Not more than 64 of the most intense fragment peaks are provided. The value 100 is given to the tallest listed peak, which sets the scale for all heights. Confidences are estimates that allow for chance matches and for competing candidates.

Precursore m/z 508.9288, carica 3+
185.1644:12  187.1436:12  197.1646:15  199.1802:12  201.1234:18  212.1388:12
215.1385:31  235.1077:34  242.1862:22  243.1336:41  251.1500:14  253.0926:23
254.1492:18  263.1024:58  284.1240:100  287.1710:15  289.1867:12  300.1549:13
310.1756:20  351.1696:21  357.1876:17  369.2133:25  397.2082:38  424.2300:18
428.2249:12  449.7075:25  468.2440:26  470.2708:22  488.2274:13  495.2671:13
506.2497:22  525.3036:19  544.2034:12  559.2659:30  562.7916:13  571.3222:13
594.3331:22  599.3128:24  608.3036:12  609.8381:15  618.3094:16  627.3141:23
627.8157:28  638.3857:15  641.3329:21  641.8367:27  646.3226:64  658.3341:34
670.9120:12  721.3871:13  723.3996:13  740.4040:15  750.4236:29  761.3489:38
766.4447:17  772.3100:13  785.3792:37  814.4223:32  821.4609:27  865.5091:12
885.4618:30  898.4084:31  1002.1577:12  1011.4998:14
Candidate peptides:
1. RAEIEADIM(ox)AVYK (90%)
2. GTIEILHDPMEAAK (5%)
More than one peptide fits the precursor and some of the fragments.
Chemical formula: C66H109N17O22S
Calculated monoisotopic mass: 1523.7654 Da
From protein: Isocitrate dehydrogenase [NADP] (icd, Q8KFH5)
Order not shown by the fragments: R1-E3, A6-D7, M9-V11, Y12-K13
What each peak is (top candidate): 310.1756: y2; 627.3141: y5; 740.4040: y6; 357.1876: b3; 470.2708: b4; 599.3128: b5; 785.3792: b7; 608.3036: b11^2; 571.3222: a5
Looks chimeric with: KLPADIAGVVAHGM(ox)K/3 at m/z 508.29, with 242.1862: b2; 351.1696: y3; 488.2274: y4; 525.3036: b5; 559.2659: y5; 638.3857: b6; 658.3341: y6; 766.4447: b8; 814.4223: y8; 865.5091: b9; 885.4618: y9

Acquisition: The origin of the sample is Chlorobaculum tepidum TLS. Sample details: material: whole cell lysate; time: 20 hours post incubation. Protease: trypsin. Precursor fragmentation: HCD.